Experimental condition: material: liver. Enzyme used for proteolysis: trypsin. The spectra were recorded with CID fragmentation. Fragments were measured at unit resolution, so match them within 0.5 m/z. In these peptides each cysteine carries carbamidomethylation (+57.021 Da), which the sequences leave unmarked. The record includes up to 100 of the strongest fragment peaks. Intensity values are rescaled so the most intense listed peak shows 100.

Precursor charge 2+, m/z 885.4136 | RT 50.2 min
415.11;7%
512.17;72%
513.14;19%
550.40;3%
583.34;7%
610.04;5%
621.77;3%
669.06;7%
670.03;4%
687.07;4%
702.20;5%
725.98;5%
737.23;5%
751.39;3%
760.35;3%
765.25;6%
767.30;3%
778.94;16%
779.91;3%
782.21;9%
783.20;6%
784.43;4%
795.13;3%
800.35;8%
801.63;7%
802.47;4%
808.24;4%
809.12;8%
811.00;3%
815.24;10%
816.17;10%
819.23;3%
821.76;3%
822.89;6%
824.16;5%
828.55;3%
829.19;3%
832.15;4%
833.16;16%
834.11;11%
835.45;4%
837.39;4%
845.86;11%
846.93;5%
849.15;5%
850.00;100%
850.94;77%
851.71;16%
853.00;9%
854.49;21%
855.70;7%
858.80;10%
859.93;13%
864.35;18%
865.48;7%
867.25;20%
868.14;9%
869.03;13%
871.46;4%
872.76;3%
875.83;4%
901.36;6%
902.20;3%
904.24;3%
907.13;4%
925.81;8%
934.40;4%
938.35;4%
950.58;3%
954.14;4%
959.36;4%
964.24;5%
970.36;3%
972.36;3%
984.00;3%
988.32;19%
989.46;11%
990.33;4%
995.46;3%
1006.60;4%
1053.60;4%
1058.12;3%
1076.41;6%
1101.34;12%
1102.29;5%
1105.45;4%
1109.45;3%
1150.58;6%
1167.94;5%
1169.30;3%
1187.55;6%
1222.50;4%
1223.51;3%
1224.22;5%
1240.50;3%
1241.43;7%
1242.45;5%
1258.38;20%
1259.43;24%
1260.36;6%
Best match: NYDYILSTGCAPPGKN
Estimated probability: 0.99
Modifications: only the fixed ones; Molecular formula: C77H116N20O26S; Calculated monoisotopic mass: 1768.8090 Da; Precursor mass error: +2.0 ppm; Bonds covered: 6 of 15; Specificity: one end was not made by the enzyme; Residues whose order the peaks leave open: N1-I5, G9-A11, P13-N16
Annotation: 415.11 is y4+; 512.17 is y5+; 800.35 is y8+; 901.36 is y9+; 988.32 is y10+; 1101.34 is y11+; 669.06 is b5+; 782.21 is b6+; 1258.38 is b11+; 765.25 is b6-NH3+; 1241.43 is b11-NH3+; 513.14 is y5+ isotope; 670.03 is b5+ isotope; 902.20 is y9+ isotope; 989.46 is y10+ isotope; 1102.29 is y11+ isotope; 1242.45 is b11-NH3+ isotope